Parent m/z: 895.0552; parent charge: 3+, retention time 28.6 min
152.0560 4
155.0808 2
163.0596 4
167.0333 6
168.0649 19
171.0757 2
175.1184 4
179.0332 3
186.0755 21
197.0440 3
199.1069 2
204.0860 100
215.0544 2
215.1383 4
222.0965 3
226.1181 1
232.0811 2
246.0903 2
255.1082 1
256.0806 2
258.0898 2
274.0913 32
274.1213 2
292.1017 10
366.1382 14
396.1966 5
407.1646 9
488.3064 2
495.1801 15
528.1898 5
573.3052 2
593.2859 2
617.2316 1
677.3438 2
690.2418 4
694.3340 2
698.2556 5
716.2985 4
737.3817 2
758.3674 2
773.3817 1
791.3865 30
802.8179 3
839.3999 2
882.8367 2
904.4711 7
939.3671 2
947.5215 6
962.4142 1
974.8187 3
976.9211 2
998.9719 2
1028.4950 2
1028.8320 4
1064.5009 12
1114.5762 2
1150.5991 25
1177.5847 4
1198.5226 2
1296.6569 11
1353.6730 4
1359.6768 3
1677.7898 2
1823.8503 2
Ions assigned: y4 (488.3064), b2 (246.0903), b5 (573.3052), ox HexNAc-2H2O (168.0649), ox HexNAc-H2O (186.0755), ox HexNAc (204.0860), ox NeuAc-H2O (274.0913), ox NeuAc (292.1017), ox HexHexNAc (366.1382), ox Hex2HexNAc (528.1898), Y2++ (677.3438), Y3++ (758.3674), Y4++ (839.3999), Y0 (947.5215), Y1 (1150.5991), Y1+Fuc (1296.6569), Y2 (1353.6730), Y4 (1677.7898), internal-TL (215.1383)
Assignment: N[+1735.6293]MTLLVEK
How sure: fairly confident, 90%
PTMs: an N-glycan of composition HexNAc4Hex3Fuc1NeuAc1 on N1
Formula: C108H183N15O60S
Mass error: -0.5 ppm
Matched intensity: 60%
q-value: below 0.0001
Observed mass: 2682.144 Da
Order not shown by the fragments: N1-M2, T3-L4, V6-K8

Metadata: For digestion, trypsin was used. Fragmentation = HCD.